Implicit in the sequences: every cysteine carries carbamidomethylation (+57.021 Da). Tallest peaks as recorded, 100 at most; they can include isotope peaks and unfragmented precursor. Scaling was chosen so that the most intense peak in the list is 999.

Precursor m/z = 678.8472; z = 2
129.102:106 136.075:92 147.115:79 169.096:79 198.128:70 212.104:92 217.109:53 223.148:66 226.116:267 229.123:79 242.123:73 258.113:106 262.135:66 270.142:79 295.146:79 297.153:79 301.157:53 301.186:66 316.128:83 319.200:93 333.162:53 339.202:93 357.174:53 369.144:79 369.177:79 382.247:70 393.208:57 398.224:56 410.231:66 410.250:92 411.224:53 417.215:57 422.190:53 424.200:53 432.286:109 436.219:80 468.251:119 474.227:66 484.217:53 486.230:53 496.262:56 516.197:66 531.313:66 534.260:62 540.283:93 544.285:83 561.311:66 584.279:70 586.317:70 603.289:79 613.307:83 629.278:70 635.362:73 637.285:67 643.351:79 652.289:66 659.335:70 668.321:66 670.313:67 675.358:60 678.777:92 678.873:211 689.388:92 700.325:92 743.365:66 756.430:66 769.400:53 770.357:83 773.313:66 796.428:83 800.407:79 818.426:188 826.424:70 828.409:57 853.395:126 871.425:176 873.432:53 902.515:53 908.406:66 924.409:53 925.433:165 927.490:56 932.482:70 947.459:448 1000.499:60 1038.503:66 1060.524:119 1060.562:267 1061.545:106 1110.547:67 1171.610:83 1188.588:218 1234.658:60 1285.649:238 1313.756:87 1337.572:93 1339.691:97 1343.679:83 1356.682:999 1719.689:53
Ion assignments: 147.12 -> y1, 319.20 -> y3, 432.29 -> y4, 689.39 -> y6, 818.43 -> y7, 947.46 -> y8, 474.23 -> y8^2, 1060.56 -> y9, 1188.59 -> y10, 1285.65 -> y11, 169.10 -> b2, 297.15 -> b3, 410.23 -> b4, 668.32 -> b6, 925.43 -> b8, 1038.50 -> b9, 129.10 -> y1-18, 301.19 -> y3-18, 800.41 -> y7-18, 393.21 -> b4-17, 908.41 -> b8-17, 382.25 -> a4, 339.20 -> int. PQI
Peptide matches:
- APQIEEQELATK (highly likely)
Chemical formula: C58H97N15O22
Precursor error: -9.9 ppm
Share of listed intensity explained: 29%
Bonds covered: 9 of 11
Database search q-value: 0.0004
Stretches of unproven order: Q7-E8, A10-T11

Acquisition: Species: Taenia hydatigena. Protein digestion was performed with trypsin. The instrument was TripleTOF 5600.